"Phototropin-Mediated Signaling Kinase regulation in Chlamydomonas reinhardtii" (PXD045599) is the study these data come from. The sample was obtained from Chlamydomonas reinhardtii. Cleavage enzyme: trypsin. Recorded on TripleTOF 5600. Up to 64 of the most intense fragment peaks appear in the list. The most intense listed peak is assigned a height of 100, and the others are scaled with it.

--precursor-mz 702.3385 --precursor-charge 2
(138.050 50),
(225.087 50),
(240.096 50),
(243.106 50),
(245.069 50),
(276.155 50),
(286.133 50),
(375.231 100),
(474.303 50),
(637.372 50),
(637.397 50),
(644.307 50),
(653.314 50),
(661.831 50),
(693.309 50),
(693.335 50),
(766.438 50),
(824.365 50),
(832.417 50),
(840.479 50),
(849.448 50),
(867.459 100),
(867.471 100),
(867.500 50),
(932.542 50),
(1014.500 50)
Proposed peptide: QNFM[Oxidation]TEYVVTR
Est. probability: 0.99
Calculated mass: 1402.6551 Da
Error: +5.2 ppm
Explained intensity: 34%
Backbone bonds with an ion: 6 of 10
Observed mass: 1402.662 Da
Ions assigned: 375.231 -> y3, 474.303 -> y4, 637.372 -> y5, 867.459 -> y7, 1014.500 -> y8, 243.106 -> b2, 849.448 -> y7-H2O, 693.335 -> prec-H2O++